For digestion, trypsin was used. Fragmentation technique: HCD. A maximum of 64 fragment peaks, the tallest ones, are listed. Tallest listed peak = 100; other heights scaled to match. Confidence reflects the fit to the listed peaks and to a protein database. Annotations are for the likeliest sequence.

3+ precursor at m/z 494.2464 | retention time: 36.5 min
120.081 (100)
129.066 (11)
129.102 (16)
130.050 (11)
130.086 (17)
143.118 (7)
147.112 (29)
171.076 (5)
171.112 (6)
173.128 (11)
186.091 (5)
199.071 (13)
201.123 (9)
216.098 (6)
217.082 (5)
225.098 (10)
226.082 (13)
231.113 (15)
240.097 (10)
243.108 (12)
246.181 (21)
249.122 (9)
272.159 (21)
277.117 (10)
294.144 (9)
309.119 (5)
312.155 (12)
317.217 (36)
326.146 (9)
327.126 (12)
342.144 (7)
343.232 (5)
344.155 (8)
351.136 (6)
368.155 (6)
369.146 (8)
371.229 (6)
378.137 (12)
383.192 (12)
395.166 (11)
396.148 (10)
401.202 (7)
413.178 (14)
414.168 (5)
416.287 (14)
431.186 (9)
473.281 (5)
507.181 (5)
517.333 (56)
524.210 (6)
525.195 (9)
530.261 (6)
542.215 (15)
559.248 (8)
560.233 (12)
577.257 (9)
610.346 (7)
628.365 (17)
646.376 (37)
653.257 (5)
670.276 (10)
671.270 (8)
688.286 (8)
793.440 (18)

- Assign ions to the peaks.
  147.11: y1 +K | 246.18: y2 +V | 317.22: y3 +A | 416.29: y4 +V | 517.33: y5 +T | 646.38: y6 +E | 793.44: y7 +F | 243.11: b2 +QN | 344.16: b3 +T | 431.19: b4 +S | 560.23: b5 +E | 688.29: b6 +Q | 129.10: y1-H2O | 130.09: y1-NH3 | 628.37: y6-H2O | 225.10: b2-H2O | 226.08: b2-NH3 | 326.15: b3-H2O | 327.13: b3-NH3 | 413.18: b4-H2O | 542.22: b5-H2O | 670.28: b6-H2O | 143.12: internal VA-CO | 171.11: internal VA | 173.13: internal TV-CO | 199.07: internal SE-H2O | 201.12: internal TV | 216.10: internal NT | 217.08: internal SE | 249.12: internal FE-CO | 272.16: internal TVA | 277.12: internal FE | 371.23: internal TVAV | 401.20: internal ETVA | 120.08: immonium F

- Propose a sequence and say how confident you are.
  QNTSEQFETVAVK (prob. 99%)

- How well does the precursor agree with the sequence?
  The calculated value is m/z 494.2475, and the resulting error is -2.1 ppm.

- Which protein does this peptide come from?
  TGF-beta receptor type-2 (TGFBR2, P37173), residues 265 to 277.